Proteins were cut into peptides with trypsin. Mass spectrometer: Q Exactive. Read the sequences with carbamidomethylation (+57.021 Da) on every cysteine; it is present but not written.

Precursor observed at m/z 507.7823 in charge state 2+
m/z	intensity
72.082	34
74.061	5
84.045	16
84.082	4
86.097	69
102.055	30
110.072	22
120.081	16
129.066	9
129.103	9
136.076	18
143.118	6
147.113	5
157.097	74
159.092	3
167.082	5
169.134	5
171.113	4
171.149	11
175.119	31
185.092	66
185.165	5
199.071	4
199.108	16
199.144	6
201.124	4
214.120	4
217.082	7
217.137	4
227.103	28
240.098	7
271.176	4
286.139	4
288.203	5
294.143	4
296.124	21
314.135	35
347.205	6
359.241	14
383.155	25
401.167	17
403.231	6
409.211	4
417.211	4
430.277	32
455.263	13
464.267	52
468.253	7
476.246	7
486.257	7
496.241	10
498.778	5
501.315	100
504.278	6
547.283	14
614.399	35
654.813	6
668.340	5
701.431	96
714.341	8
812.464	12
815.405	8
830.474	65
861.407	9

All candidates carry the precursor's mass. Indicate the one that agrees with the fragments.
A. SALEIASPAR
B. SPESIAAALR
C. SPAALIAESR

Select B (SPESIAAALR). The b and y ion matches total 2 for A, 12 for B and 4 for C.

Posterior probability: 0.99
Peak labels: 175.12 is y1, 288.20 is y2, 359.24 is y3, 430.28 is y4, 501.32 is y5, 614.40 is y6, 701.43 is y7, 830.47 is y8, 464.27 is y9^2, 185.09 is b2, 314.14 is b3, 401.17 is b4, 271.18 is y2-NH3, 812.46 is y8-H2O, 455.26 is y9-H2O^2, 167.08 is b2-H2O, 296.12 is b3-H2O, 383.16 is b4-H2O, 496.24 is b5-H2O, 157.10 is a2, 286.14 is a3, 498.78 is precursor-H2O^2, 199.07 is internal ES-H2O, 199.11 is internal PE-CO, 201.12 is internal SI, 214.12 is internal AAA, 217.08 is internal ES, 227.10 is internal PE, 84.05 is imm. E-H2O, 86.10 is imm. L/I, 102.06 is imm. E